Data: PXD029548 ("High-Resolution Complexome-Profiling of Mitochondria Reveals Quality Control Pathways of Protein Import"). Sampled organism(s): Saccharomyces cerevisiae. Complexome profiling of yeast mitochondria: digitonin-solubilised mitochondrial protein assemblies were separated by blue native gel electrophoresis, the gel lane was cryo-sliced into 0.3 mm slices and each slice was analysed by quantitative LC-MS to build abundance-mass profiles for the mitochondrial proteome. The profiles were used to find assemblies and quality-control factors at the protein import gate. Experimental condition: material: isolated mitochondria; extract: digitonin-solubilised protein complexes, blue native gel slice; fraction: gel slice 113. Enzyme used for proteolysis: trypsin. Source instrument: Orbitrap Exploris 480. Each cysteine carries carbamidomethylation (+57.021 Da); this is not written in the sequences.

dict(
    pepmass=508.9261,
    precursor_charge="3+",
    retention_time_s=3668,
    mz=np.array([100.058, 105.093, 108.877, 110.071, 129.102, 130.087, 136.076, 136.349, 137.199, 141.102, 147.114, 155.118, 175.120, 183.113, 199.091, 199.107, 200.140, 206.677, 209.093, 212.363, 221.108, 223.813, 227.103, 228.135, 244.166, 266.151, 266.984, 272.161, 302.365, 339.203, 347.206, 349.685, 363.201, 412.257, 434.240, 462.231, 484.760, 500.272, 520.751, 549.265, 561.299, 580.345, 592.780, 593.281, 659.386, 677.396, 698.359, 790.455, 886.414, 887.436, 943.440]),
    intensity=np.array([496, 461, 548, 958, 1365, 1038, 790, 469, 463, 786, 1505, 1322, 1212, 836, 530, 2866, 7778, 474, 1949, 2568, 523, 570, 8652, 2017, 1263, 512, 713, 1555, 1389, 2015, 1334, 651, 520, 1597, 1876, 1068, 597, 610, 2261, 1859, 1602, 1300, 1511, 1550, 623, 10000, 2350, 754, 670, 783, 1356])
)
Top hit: NIISGPGGMHVDTAR, probability 99%
PTMs: none; Error: +3.3 ppm; Protein: Mitochondrial import inner membrane translocase subunit TIM23 (TIM23, P32897); Species: Saccharomyces cerevisiae; Precursor neutral mass: 1523.756 Da; Peptide ends: one end was not made by the enzyme
Peak annotations: 110.07 -> immonium H, 175.12 -> y1, 200.14 -> a2, 228.14 -> b2, 347.21 -> y3, 349.69 -> y6 2+, 462.23 -> y4, 520.75 -> y10 2+, 549.27 -> y11 2+, 561.30 -> y5, 592.78 -> y12 2+, 593.28 -> y12 2+ isotope, 698.36 -> y6, 886.41 -> y8, 943.44 -> y9